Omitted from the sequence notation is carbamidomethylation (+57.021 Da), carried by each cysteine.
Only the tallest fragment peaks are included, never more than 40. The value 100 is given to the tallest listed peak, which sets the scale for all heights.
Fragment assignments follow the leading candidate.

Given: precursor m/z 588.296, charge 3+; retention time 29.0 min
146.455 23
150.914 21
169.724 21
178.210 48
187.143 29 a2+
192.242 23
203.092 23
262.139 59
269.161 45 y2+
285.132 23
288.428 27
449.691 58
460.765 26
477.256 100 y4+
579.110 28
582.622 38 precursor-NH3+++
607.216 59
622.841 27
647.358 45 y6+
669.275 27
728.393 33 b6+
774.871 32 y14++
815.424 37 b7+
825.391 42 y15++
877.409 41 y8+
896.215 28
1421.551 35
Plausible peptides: {"LTLRDESADDGIAHHL": "firm"}
Modifications: none; Calculated mass: 1761.8646 Da; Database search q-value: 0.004; Source protein: Probable M18 family aminopeptidase 2 (apeB, I7FLC6); Observed mass: 1761.866 Da; Specificity: one end was not made by the enzyme; Order not fixed by the main ion series: L3-E6, G11-I12, A13-H14, H15-L16

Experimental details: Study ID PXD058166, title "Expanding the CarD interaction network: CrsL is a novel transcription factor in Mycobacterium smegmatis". Origin (species): Mycolicibacterium smegmatis. The sample: material: cells; genotype: ApeB-FLAG; treatment: anhydrotetracycline induction; dose: 10 ng/mL anhydrotetracycline; time: exponential phase (6 h); medium: Middlebrook 7H9 with 0.2% glycerol and 0.05% Tween 80; extract: anti-FLAG immunoprecipitation eluate. Cleaved with trypsin. Mass spectrometer Orbitrap Fusion Lumos, fragmentation HCD.